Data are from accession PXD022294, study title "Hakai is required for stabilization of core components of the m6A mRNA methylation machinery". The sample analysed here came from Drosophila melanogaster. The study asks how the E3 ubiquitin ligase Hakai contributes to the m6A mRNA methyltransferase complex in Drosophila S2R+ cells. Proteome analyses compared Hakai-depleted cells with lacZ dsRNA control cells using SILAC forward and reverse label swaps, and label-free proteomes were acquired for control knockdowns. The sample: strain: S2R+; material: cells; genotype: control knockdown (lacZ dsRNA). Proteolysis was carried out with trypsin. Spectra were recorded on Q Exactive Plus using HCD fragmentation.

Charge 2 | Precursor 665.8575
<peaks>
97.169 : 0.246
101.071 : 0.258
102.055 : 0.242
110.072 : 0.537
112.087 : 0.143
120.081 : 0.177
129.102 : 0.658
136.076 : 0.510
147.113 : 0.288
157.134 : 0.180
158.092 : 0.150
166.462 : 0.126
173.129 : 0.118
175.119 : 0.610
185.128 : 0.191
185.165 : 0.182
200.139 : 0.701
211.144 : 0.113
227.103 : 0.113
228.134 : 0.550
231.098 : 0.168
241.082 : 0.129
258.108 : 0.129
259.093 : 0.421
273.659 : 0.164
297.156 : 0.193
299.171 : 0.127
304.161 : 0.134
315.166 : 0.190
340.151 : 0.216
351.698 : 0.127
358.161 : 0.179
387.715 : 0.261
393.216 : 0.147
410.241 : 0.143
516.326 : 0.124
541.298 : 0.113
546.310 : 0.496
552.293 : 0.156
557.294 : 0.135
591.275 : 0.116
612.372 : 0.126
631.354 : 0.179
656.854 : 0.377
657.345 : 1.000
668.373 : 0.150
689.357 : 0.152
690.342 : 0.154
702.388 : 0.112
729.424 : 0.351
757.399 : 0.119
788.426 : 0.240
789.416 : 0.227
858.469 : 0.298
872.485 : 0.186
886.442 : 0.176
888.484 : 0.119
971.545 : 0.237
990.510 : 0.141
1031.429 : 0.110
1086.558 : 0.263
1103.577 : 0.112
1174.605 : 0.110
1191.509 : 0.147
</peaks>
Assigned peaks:
  102.055 E immonium
  112.087 R-NH3 immonium
  158.092 y1-NH3
  175.119 y1
  200.139 a2
  228.134 b2
  297.156 b3-H2O
  315.166 b3
  340.151 internal ELD-H2O
  358.161 internal ELD
  387.715 y6²⁺
  410.241 b4-H2O
  546.310 y4
  552.293 y9²⁺
  557.294 b5
  656.854 precursor-H2O²⁺
  657.345 precursor-NH3²⁺
  757.399 y6-NH3
  1086.558 y9-NH3
  1103.577 y9
Plausible peptides: {"NLSLELDTNRR": "very high"}
Modified residues: none
Chemical formula: C54H95N19O20
Explained intensity: 41%
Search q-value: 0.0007
Order taken from the database: N1-L2, L4-E5, L6-D7, T8-R10